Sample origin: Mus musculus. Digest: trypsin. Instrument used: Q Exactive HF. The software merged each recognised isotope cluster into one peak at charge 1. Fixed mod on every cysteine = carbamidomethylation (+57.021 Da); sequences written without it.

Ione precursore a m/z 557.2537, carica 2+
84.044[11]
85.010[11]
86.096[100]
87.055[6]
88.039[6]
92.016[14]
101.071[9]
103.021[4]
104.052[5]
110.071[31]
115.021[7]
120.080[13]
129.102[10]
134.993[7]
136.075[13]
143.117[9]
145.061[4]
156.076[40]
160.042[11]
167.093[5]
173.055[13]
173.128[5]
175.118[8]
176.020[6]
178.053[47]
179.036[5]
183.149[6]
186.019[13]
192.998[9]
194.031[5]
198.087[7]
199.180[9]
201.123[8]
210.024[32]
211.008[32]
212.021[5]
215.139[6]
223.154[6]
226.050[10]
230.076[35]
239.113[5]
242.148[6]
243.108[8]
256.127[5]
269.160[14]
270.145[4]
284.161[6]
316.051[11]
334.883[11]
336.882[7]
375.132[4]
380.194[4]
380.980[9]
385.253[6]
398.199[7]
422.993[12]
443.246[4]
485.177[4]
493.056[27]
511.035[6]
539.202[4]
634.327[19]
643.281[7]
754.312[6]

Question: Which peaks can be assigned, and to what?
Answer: y1 = 156.08, y2 = 269.16, y3 = 398.20, y5 = 643.28, b2 = 173.06, b3 = 230.08, y3-18 = 380.19, y6-17 = 754.31, a1 = 88.04, a2 = 145.06, internal NME = 375.13, imm E-18 = 84.04, imm L/I = 86.10, imm N = 87.06, imm Q = 101.07, imm M = 104.05, imm H = 110.07

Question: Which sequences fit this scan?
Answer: DGGLQNMELH
Chance of being right: 0.99

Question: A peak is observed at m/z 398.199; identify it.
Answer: m/z 398.199 is due to y3, that is, the last 3 residues (ELH), charge 1+.

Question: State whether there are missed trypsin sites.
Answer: There are none.

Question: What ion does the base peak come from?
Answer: m/z 86.096 = imm L/I; the immonium ion of leucine or isoleucine.

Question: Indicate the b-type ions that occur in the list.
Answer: b2 and b3.